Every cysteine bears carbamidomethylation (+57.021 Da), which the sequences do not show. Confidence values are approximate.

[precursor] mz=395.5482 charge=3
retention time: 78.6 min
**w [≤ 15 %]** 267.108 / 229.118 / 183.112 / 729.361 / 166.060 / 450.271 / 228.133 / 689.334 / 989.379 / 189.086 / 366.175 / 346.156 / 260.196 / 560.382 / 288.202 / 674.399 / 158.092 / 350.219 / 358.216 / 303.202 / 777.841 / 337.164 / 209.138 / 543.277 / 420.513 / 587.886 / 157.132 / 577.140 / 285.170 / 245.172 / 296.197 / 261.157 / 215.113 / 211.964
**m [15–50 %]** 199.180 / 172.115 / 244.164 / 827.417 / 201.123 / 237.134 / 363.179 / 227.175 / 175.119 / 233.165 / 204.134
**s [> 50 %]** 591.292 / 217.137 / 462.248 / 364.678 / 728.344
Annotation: y1 175.12, y3 363.18, y4 462.25, y5 591.29, y6 728.34, y6++ 364.68, y7 827.42, b3 358.22, y1-NH3 158.09, y2-NH3 215.11, y3-NH3 346.16, a2 217.14, internal LI-CO 199.18, internal EV-CO 201.12, internal VH-CO 209.14, internal LI 227.18, internal EV 229.12, internal VH 237.13, internal HE 267.11, internal IVH 350.22, internal VHE 366.18
Top candidate: MLIVHEVMGR (secure)
Modified residues: none
Monoisotopic mass: 1183.6206 Da
Backbone bonds with an ion: 6 of 9
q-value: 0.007
Stretches of unproven order: M1-I3, M8-G9

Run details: Enzyme: trypsin. MS/MS on Q Exactive, fragmentation by HCD.